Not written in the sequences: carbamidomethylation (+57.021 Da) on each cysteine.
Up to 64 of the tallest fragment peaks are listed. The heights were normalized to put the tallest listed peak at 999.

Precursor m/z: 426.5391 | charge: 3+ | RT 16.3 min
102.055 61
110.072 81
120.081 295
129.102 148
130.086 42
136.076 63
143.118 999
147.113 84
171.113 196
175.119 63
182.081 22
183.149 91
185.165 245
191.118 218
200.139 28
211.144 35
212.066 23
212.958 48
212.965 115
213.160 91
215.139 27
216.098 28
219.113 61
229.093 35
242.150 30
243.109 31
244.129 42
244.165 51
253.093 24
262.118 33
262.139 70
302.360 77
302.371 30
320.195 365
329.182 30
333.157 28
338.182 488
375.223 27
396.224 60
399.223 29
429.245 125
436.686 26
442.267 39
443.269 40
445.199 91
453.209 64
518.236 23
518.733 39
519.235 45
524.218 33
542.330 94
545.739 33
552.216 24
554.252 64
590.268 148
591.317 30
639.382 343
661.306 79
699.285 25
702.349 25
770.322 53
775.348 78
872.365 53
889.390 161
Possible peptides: {"GIAFNNAHDYR": "99%"}
Modified residues: none
Theoretical neutral mass: 1276.5949 Da
Precursor mass error: +0.5 ppm
Matched intensity: 56%
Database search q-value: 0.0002
Measured neutral mass: 1276.595 Da
Order not fixed by the main ion series: G1-I2
Identified fragments:
102.055 61 unassigned
110.072 81 imm(H)
120.081 295 imm(F)
129.102 148 unassigned
130.086 42 unassigned
136.076 63 imm(Y)
143.118 999 a2
147.113 84 unassigned
171.113 196 b2
175.119 63 y1
182.081 22 unassigned
183.149 91 unassigned
185.165 245 unassigned
191.118 218 internal AF-CO
200.139 28 unassigned
211.144 35 unassigned
212.066 23 unassigned
212.958 48 unassigned
212.965 115 unassigned
213.160 91 unassigned
215.139 27 unassigned
216.098 28 unassigned
219.113 61 internal AF
229.093 35 internal NN
242.150 30 b3
243.109 31 unassigned
244.129 42 unassigned
244.165 51 unassigned
253.093 24 internal HD
262.118 33 internal FN
262.139 70 unassigned
302.360 77 unassigned
302.371 30 unassigned
320.195 365 unassigned
329.182 30 unassigned
333.157 28 internal AFN
338.182 488 y2
375.223 27 unassigned
396.224 60 unassigned
399.223 29 unassigned
429.245 125 unassigned
436.686 26 y7-NH3 2+
442.267 39 unassigned
443.269 40 unassigned
445.199 91 y7 2+
453.209 64 y3
518.236 23 unassigned
518.733 39 y8 2+
519.235 45 y8 2+ isotope
524.218 33 unassigned
542.330 94 unassigned
545.739 33 y9-NH3 2+
552.216 24 unassigned
554.252 64 y9 2+
590.268 148 y4
591.317 30 unassigned
639.382 343 unassigned
661.306 79 y5
699.285 25 unassigned
702.349 25 unassigned
770.322 53 unassigned
775.348 78 y6
872.365 53 y7-NH3
889.390 161 y7

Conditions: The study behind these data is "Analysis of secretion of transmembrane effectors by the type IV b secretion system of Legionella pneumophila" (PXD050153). Sample organism: Legionella pneumophila. Proteolysis was carried out with trypsin. Run on Q Exactive, fragmented with HCD.